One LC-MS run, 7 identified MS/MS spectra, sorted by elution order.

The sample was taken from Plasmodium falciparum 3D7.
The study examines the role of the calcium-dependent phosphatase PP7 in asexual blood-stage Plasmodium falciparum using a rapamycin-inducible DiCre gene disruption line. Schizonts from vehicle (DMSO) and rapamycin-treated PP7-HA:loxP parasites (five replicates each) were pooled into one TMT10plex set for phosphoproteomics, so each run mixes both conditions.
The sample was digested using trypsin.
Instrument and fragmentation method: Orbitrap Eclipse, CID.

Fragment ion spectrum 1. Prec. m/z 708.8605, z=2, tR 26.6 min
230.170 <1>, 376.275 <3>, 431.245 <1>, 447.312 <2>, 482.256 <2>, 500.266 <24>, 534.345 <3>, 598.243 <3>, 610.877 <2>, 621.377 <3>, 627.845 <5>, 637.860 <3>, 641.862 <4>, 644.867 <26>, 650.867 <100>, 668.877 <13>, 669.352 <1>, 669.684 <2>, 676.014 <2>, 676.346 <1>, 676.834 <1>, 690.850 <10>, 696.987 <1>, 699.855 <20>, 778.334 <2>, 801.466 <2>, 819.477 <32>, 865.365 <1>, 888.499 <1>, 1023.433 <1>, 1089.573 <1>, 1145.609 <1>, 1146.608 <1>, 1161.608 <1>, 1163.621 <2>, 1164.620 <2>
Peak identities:
y_5	819.477
b_3-H3PO4	500.266
parent-H2O^2	699.855
b_3	598.243
y_1	376.275
y_5-H2O	801.466
y_6-H3PO4	888.499
b_2	431.245
b_7-H2O	1023.433
tag ion	230.170
Peptide call: (tmt)-NSS(ph)NLSEK(tmt)
Probability: 0.90
Other possibilities: -
Precursor error: +0.1 ppm
From protein: Uncharacterized protein (PF3D7_1239800, Q8I525)
Taxon: Plasmodium falciparum
Precursor neutral mass: 1415.706 Da
Order not shown by the fragments: N1-S2, N4-E7

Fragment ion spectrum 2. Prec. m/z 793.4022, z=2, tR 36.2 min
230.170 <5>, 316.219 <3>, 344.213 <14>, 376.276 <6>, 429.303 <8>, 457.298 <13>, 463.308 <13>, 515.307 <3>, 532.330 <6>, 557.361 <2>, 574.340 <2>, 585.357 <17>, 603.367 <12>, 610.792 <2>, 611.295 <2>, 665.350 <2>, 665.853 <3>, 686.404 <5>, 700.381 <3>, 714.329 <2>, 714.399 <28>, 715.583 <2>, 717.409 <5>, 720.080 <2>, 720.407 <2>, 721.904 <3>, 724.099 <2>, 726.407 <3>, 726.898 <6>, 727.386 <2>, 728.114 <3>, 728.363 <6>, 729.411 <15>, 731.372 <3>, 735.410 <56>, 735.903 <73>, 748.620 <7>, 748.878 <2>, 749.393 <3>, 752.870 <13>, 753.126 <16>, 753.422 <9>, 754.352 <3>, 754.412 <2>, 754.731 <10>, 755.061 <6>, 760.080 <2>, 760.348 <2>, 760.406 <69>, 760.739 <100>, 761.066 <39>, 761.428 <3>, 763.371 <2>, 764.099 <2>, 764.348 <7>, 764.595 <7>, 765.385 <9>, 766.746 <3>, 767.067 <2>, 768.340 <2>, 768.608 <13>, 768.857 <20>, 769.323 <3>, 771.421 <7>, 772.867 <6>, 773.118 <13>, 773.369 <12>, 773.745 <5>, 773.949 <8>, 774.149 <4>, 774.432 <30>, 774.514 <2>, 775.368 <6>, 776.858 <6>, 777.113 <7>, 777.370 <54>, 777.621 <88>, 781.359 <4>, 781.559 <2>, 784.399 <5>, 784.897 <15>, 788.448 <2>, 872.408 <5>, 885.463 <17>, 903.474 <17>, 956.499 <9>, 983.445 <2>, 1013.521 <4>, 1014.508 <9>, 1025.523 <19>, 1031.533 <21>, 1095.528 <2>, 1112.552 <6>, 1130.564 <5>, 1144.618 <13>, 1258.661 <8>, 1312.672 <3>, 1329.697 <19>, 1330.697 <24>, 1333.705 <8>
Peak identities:
y_6-H3PO4	774.432
b_4	714.399
y_8-H3PO4	1031.533
b_8-H3PO4	1025.523
y_7-H3PO4	903.474
b_6	885.463
b_3	585.357
parent-NH3^2	784.897
b_1	344.213
b_2	457.298
y_9-H3PO4	1144.618
y_2	463.308
y_4-H3PO4	603.367
b_7	956.499
a_2	429.303
b_5	771.421
y_3-H3PO4	532.330
y_1	376.276
b_9-H3PO4	1112.552
parent-H2O^2	784.399
tag ion	230.170
y_5-H3PO4	717.409
y_6	872.408
a_4	686.404
a_1	316.219
y_7-H2O	983.445
a_3	557.361
Peptide call: (tmt)-NIQEGNAS(ph)SK(tmt)
Probability: 0.99
Other possibilities: -
Precursor error: -1.0 ppm
From protein: Uncharacterized protein (PF3D7_0924400, Q8I2R3)
Taxon: Plasmodium falciparum
Precursor neutral mass: 1584.790 Da
Order not shown by the fragments: none

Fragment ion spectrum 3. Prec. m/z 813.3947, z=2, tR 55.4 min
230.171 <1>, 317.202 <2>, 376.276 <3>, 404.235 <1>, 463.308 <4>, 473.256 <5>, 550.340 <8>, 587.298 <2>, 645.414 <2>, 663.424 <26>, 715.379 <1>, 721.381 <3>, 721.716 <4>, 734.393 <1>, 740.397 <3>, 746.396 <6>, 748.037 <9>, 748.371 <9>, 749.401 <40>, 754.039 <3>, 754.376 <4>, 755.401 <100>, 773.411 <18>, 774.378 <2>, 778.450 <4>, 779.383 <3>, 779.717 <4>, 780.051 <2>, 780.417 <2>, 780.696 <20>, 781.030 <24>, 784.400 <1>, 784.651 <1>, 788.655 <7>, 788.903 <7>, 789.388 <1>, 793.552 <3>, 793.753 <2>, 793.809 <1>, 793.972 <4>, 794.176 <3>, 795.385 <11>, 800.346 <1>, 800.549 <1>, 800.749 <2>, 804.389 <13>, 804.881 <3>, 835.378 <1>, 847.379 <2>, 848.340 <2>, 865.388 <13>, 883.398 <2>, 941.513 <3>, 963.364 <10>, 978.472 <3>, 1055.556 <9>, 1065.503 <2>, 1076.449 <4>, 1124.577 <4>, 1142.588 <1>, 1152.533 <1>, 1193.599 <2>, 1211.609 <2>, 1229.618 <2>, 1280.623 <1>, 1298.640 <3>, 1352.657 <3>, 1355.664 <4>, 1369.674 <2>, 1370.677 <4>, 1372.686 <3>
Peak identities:
y_4	663.424
parent-H2O^2	804.389
b_6-H3PO4	865.388
b_6	963.364
y_7	1055.556
y_3	550.340
b_3-H3PO4	473.256
y_8-H3PO4	1124.577
y_5	778.450
b_7	1076.449
y_2	463.308
y_6	941.513
b_7-H3PO4	978.472
y_1	376.276
parent-NH3^2	804.881
b_5	848.340
y_9-H3PO4	1211.609
y_4-H2O	645.414
b_4-H3PO4	587.298
b_1	317.202
b_8-H3PO4	1065.503
tag ion	230.171
b_2	404.235
b_9-H3PO4	1152.533
Peptide call: (tmt)-SSS(ph)NYDISSK(tmt)
Probability: 0.90
Other possibilities: (tmt)-SS(ph)SNYDISSK(tmt) (confidence 0.05)
Same sequence; the site is what is uncertain.
Precursor error: -0.2 ppm
From protein: Histone deacetylase complex subunit SAP18, putative (PF3D7_0711400, Q8IBX6)
Taxon: Plasmodium falciparum
Precursor neutral mass: 1624.775 Da
Order not shown by the fragments: none

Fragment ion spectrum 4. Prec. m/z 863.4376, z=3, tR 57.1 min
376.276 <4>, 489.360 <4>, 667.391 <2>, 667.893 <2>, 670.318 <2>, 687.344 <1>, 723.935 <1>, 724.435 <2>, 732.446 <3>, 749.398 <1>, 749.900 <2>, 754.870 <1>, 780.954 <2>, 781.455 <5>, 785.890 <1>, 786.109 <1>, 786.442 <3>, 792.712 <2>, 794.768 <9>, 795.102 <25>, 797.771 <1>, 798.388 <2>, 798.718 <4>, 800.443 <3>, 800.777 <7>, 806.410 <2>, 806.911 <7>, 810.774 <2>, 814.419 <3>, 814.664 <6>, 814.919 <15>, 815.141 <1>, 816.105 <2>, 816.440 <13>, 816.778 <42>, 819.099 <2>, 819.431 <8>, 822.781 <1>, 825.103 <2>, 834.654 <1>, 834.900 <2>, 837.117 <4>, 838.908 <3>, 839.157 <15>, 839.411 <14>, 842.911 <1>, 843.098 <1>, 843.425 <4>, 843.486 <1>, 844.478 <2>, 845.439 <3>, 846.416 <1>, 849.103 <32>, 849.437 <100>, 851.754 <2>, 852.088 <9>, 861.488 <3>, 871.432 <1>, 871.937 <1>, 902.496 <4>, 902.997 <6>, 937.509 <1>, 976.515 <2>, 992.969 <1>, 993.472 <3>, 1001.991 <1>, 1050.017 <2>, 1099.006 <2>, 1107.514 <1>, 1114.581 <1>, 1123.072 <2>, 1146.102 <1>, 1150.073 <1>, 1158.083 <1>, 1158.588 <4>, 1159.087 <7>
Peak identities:
y_9^2	781.455
y_1	376.276
y_5	861.488
y_4	732.446
y_7^2 isotope	667.893
y_6	976.515
y_7^2	667.391
b_9-NH3^2	798.388
y_5-H2O	843.486
Peptide call: (tmt)-EDM(ox)ENYLDK(tmt)DEEINK(tmt)
Probability: 0.90
Other possibilities: -
Precursor error: -0.9 ppm
From protein: SCD domain-containing protein (PF3D7_1456500, Q8IKR4)
Taxon: Plasmodium falciparum
Precursor neutral mass: 2587.291 Da
Order not shown by the fragments: E1-Y6, L7-D8, E12-N14

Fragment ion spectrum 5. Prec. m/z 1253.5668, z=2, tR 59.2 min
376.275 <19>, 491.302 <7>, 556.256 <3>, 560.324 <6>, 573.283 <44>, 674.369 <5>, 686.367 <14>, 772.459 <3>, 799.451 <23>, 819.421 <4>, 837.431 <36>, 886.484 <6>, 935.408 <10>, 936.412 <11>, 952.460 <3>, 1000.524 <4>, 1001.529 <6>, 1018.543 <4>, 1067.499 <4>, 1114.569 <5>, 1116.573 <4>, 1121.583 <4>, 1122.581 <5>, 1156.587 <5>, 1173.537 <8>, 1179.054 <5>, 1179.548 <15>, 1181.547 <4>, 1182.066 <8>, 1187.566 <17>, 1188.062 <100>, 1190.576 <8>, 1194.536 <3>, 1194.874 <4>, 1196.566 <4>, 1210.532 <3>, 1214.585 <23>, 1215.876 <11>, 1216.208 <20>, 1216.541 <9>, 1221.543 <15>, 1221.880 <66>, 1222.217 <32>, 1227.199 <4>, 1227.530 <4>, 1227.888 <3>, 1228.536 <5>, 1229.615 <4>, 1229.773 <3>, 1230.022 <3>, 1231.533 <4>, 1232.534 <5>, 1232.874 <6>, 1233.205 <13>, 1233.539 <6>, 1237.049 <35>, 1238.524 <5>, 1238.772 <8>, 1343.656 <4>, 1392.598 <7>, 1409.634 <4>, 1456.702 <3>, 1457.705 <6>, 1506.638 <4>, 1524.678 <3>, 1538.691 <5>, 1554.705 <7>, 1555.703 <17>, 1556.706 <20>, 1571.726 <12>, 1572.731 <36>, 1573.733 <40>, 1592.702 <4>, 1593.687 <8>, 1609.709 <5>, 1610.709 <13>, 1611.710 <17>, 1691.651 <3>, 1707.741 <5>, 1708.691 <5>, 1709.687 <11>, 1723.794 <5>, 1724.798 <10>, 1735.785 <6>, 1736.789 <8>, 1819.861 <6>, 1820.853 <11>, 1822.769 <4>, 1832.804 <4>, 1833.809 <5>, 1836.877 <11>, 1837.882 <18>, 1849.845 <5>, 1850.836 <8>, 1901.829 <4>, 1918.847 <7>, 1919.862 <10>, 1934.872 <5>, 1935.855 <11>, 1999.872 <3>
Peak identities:
b_3	573.283
y_5-H3PO4	837.431
b_5	799.451
y_1	376.275
b_4	686.367
b_12	1571.726
y_5 isotope	936.412
y_5	935.408
y_2	491.302
b_12-NH3	1554.705
y_3-H3PO4	560.324
b_6	886.484
y_12-H3PO4	1609.709
y_4-H3PO4	674.369
b_8	1114.569
b_7	1000.524
y_6-H3PO4	952.460
b_3-NH3	556.256
b_11	1456.702
Peptide call: (tmt)-NNDIISNNNNNDYNS(ph)DK(tmt)
Probability: 0.99
Other possibilities: -
Precursor error: +0.6 ppm
From protein: Trs120/TRAPPC9 first Ig-like domain-containing protein (PF3D7_0719900, Q8IBQ3)
Taxon: Plasmodium falciparum
Precursor neutral mass: 2505.119 Da
Order not shown by the fragments: N1-D3, Y13-S15

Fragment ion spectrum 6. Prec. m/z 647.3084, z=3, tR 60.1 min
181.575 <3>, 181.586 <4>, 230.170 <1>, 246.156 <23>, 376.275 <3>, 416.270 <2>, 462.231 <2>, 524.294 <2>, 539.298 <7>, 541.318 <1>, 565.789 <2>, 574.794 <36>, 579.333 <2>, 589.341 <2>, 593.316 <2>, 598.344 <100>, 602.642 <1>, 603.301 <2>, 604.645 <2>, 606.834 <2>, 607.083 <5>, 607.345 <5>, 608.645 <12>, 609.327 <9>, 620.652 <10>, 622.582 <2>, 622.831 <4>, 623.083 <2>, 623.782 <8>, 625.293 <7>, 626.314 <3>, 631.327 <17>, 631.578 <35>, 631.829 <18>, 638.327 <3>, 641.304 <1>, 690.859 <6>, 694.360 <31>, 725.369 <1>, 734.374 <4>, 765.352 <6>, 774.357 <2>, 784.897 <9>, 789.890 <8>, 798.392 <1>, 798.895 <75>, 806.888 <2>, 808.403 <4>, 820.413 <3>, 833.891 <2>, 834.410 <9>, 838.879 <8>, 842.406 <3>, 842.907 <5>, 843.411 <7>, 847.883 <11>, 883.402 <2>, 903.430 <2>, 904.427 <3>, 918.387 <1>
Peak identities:
b_12-H3PO4^2	798.895
y_10-H3PO4^2	574.794
b_4	694.360
y_2	246.156
b_12^2	847.883
b_9-H3PO4^2	609.327
b_13-H3PO4^2	834.410
b_12-H2O^2	838.879
y_10^2	623.782
b_7^2	539.298
y_5	625.293
y_7-H3PO4	765.352
b_10-H3PO4^2	690.859
b_11-H3PO4^2	734.374
b_5	808.403
b_13^2	883.402
y_4	462.231
b_2	416.270
b_3	579.333
b_11-H2O^2	774.357
tag ion	230.170
parent-H2O^3	641.304
Peptide call: (tmt)-SVYDNLRAS(ph)YSEAR
Probability: 0.99
Other possibilities: -
Precursor error: -0.3 ppm
From protein: Cation transporting ATPase, putative (PF3D7_0727800, Q8IBH9)
Taxon: Plasmodium falciparum
Precursor neutral mass: 1938.903 Da
Order not shown by the fragments: S1-V2, L6-R7, A8-S9, S11-E12

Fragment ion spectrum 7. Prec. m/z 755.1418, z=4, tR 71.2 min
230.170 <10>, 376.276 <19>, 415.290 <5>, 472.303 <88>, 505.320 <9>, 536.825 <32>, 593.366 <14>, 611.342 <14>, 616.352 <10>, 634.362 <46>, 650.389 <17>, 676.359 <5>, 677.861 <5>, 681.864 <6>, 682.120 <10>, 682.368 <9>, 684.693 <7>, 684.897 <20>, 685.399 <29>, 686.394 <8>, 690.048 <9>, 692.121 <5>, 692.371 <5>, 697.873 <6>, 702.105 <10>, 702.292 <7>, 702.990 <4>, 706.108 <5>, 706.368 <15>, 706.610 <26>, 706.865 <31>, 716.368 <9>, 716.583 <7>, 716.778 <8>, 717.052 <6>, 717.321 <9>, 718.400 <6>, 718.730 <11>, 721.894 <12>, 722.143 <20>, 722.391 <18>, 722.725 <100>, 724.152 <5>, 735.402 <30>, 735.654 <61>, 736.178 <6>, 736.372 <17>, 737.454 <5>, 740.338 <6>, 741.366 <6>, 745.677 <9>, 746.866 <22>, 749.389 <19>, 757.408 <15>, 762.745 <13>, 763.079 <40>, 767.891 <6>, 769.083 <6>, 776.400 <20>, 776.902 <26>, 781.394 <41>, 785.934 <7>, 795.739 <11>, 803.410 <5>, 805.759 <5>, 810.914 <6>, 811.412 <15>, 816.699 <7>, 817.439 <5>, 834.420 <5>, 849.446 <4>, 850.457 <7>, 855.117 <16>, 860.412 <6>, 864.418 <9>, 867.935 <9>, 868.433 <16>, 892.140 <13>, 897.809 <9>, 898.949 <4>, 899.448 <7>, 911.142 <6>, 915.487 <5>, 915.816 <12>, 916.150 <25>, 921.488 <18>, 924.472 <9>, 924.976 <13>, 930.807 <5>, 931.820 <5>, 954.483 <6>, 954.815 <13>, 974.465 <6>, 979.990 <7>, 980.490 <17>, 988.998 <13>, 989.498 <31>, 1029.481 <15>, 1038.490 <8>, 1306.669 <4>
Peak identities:
b_4^2	472.303
y_3	634.362
b_5^2	536.825
y_13-H3PO4^2 isotope	989.498
b_8-H3PO4^2 isotope	685.399
y_9^2 isotope	776.902
y_9^2	776.400
b_8-H3PO4^2	684.897
y_4	749.389
y_1	376.276
b_7^2	650.389
y_11-H3PO4^2 isotope	868.433
y_13-NH3^2	1029.481
b_6^2	593.366
y_6^2	611.342
y_13-H3PO4^2	988.998
y_12-H3PO4^2 isotope	924.976
y_3-H2O	616.352
tag ion	230.170
y_11-H3PO4^2	867.935
y_12-H3PO4^2	924.472
y_2	505.320
y_5	864.418
b_11^2 isotope	899.448
y_10-H3PO4^2	810.914
y_9-NH3^2	767.891
b_10^2	834.420
b_11^2	898.949
Peptide call: (tmt)-QLK(tmt)DEINS(ph)SNEK(tmt)DDEEK(tmt)
Probability: 0.95
Other possibilities: -
Precursor error: -1.1 ppm
From protein: Serine/threonine-protein phosphatase (PF3D7_1018200, C6S3C9)
Taxon: Plasmodium falciparum
Precursor neutral mass: 3016.538 Da
Order not shown by the fragments: Q1-D4, S9-N10